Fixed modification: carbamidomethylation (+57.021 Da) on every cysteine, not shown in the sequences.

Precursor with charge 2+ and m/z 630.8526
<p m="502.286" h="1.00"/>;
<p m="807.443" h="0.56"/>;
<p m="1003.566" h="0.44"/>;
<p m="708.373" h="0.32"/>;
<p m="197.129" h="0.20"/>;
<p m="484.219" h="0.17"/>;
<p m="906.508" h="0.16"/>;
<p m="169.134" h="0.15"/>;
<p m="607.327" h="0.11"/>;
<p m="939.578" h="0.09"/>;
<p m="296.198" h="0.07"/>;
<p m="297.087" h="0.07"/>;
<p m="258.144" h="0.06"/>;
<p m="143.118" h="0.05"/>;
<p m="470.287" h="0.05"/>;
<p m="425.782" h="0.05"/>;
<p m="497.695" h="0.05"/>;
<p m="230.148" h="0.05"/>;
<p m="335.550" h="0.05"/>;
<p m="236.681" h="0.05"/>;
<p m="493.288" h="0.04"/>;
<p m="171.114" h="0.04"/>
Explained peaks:
m/z 607.327: y5
m/z 708.373: y6 +T
m/z 807.443: y7 +V
m/z 906.508: y8 +V
m/z 1003.566: y9 +P
m/z 502.286: y9^2
m/z 258.144: b3 +SGI
m/z 470.287: y9-64^2
m/z 230.148: a3
m/z 143.118: GI-28 internal
m/z 169.134: PV-28 internal
m/z 171.114: GI internal
m/z 197.129: PV internal
m/z 296.198: PVV internal
Ranking: {"SGIPVVTTLM(ox)AR": "probable"}
Molecular formula: C54H97N15O17S
Calculated mass: 1259.6908 Da
Error: -0.1 ppm
Matched intensity: 85%
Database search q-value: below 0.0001
Source protein: Acetolactate synthase (ilvB1, A0A0D8FW45)
Protein positions: 229-240
Observed mass: 1259.691 Da

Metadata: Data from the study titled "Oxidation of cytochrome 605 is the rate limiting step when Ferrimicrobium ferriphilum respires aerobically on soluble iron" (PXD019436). The specimen is from Ferrimicrobium acidiphilum DSM 19497. The sample: strain: DSM 19497; material: cells. Cleavage enzyme: trypsin. Fragment spectra were generated by HCD and measured on Orbitrap Fusion.